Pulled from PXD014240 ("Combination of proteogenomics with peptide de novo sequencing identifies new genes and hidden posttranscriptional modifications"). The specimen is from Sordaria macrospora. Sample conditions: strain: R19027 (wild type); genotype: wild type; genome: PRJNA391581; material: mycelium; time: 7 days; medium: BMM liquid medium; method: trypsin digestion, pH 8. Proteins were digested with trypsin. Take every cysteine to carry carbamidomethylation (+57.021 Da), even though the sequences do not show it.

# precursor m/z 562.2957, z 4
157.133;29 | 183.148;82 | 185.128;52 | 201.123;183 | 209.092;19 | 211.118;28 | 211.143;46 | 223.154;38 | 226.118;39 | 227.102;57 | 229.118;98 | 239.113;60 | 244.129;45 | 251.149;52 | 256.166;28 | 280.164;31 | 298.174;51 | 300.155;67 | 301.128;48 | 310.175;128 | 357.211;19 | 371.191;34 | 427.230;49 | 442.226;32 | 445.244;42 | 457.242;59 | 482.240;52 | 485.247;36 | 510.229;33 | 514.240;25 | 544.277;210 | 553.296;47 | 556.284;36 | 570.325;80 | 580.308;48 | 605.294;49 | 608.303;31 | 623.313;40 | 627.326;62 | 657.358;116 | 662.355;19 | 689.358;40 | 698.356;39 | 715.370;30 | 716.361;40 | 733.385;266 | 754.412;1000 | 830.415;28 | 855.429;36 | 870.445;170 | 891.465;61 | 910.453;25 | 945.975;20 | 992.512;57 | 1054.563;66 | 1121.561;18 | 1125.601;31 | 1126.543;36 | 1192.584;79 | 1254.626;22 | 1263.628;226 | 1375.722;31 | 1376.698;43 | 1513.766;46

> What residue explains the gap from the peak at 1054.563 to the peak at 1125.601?
The interval measures 71.038 and matches alanine (A), residue mass 71.037.

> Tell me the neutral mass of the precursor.
Using (m/z − 1.00728) × 4, the mass is 2245.154 Da.

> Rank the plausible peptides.
KDLAAAYHLAAETHPLSFYK [0.99]

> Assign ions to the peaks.
157.133: internal LA-CO; 183.148: internal PL-CO; 185.128: internal LA; 201.123: internal LS; 211.118: internal TH-CO; 211.143: internal PL; 223.154: internal HL-CO; 226.118: b2-H2O; 227.102: b2-NH3; 229.118: internal DL; 239.113: internal TH; 244.129: b2; 251.149: internal HL; 256.166: internal LAA; 280.164: internal PLS-H2O; 298.174: internal PLS; 300.155: internal DLA; 301.128: internal YH; 310.175: y2; 357.211: b3; 371.191: internal DLAA; 445.244: internal PLSF; 457.242: y3; 485.247: internal AYHL; 544.277: y4; 553.296: b6-NH3; 570.325: b6; 608.303: internal PLSFY; 623.313: y11-H2O^2; 657.358: y5; 715.370: b7-H2O; 716.361: b7-NH3; 733.385: b7; 754.412: y6; 830.415: y14-NH3^2; 870.445: b8; 891.465: y7; 992.512: y8; 1054.563: b10; 1121.561: y9; 1125.601: b11; 1192.584: y10; 1254.626: b12; 1263.628: y11; 1376.698: y12; 1513.766: y13

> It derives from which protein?
PWWP domain-containing protein (SMACR_04341, A0A8S9A1I4), residues 272 to 291.